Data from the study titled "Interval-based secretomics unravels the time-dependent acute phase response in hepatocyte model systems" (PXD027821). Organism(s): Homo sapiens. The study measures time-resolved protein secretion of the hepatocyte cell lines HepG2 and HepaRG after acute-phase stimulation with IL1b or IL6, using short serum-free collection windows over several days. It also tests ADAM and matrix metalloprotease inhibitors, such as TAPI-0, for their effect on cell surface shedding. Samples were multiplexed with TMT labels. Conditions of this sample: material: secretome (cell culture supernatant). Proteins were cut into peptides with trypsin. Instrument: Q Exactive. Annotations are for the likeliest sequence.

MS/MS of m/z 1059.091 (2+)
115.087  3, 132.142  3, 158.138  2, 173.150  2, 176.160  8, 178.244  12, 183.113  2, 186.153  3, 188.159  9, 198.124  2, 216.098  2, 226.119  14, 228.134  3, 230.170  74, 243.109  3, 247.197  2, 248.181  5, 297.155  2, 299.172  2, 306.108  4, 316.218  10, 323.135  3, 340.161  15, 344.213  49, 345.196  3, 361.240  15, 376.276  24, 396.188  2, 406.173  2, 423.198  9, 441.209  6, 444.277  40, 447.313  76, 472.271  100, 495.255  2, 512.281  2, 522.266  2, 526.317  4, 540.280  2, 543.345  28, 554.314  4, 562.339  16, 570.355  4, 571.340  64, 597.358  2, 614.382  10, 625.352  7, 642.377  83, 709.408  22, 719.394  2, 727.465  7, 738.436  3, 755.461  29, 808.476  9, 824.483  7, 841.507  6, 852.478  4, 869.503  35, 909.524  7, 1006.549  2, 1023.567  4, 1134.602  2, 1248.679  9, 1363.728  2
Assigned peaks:
y1 +K(tmt): 376.276
y2 +A: 447.313
y3 +D: 562.339
y4 +F: 709.408
y5 +V: 808.476
y6 +T: 909.524
y7 +N: 1023.567
y9 +PQ: 1248.679
b1 +(tmt)-N: 344.213
b2 +Q: 472.271
b3 +V: 571.340
b4 +A: 642.377
b5 +L: 755.461
b6 +N: 869.503
y7-17: 1006.549
y8-17: 1134.602
b3-17: 554.314
b4-17: 625.352
b5-17: 738.436
b6-17: 852.478
a1: 316.218
a2: 444.277
a3: 543.345
a4: 614.382
a5: 727.465
a6: 841.507
internal-PQ-28: 198.124
internal-NT: 216.098
internal-PQ: 226.119
internal-QV: 228.134
internal-QN: 243.109
internal-QVA: 299.172
internal-NPQ: 340.161
internal-PQNT: 441.209
internal-PQNTV: 540.280
whole tag: 230.170
Best match: (tmt)-NQVALNPQNTVFDAK(tmt), probability 0.99
Molecular formula: C88[13C]8H155N23[15N]2O28
Calculated mass: 2116.1682 Da
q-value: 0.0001